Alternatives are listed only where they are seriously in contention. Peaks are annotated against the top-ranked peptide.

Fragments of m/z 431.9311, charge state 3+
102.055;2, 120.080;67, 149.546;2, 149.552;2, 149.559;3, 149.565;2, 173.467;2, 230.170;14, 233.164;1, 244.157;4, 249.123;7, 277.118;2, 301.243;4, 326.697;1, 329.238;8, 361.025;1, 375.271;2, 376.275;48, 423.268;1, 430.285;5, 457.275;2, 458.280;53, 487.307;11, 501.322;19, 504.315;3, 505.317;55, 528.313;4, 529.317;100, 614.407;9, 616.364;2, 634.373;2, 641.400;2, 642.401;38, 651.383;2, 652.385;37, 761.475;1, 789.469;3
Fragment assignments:
* 376.275 = y1 +K(+229.16)
* 505.317 = y2 +E
* 652.385 = y3 +F
* 326.697 = y3(2+)
* 329.238 = b1 +(+229.16)-V
* 458.280 = b2 +E
* 529.317 = b3 +A
* 642.401 = b4 +I
* 789.469 = b5 +F
* 487.307 = y2-18
* 244.157 = y2-18(2+)
* 634.373 = y3-18
* 301.243 = a1
* 430.285 = a2
* 501.322 = a3
* 614.407 = a4
* 761.475 = a5
* 249.123 = internal FE-28
* 277.118 = internal FE
* 102.055 = imm. E
* 120.080 = imm. F
* 230.170 = cleaved tag
Peptide matches:
- (+229.16)-VEAIFEK(+229.16) (0.99)
Mods: a TMT 6/10/11-plex tag on the N-terminus and a TMT 6/10/11-plex tag on K7; Monoisotopic mass: 1292.7746 Da; Precursor error: -2.4 ppm; Bonds covered: 6 of 6; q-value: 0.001; Species: Chaetomium thermophilum; Observed mass: 1292.771 Da; Order not fixed by the main ion series: none

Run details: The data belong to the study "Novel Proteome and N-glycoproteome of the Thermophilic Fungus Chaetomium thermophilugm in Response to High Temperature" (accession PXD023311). organism=Thermochaetoides thermophila. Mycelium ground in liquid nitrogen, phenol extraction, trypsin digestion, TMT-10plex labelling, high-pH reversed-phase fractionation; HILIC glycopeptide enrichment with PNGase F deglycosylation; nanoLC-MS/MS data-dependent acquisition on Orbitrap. The proteins underwent trypsin digestion. The fragmentation method was HCD, and the measurements were made on Q Exactive Plus.